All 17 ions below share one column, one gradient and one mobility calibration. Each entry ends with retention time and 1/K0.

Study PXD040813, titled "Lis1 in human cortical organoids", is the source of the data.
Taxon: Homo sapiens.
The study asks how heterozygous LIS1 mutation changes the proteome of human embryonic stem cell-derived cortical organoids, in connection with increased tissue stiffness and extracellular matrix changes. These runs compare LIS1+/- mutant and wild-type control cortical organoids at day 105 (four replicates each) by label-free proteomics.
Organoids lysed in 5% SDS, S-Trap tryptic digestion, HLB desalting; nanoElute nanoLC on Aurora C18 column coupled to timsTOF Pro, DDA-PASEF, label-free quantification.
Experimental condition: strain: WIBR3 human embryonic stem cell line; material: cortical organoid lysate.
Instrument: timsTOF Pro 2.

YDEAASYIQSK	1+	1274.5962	25.9	1.524
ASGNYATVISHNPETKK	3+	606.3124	16.2	0.851
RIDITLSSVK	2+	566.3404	35.7	0.879
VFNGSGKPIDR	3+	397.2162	11.4	0.724
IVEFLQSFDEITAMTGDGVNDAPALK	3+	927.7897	95.7	1.080
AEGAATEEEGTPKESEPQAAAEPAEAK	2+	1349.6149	22.2	1.252
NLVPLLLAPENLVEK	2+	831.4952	82.9	1.030
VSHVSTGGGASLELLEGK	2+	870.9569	41.9	1.033
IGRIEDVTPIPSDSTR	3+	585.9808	41.5	0.813
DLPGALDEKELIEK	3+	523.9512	50.6	0.786
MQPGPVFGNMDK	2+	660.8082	40.3	0.911
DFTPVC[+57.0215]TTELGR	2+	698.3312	46.9	0.942
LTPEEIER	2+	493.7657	23.2	0.791
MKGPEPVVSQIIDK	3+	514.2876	43.9	0.721
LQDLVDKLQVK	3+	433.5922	42.6	0.732
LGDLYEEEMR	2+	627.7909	39.9	0.898
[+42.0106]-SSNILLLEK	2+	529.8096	56.8	0.842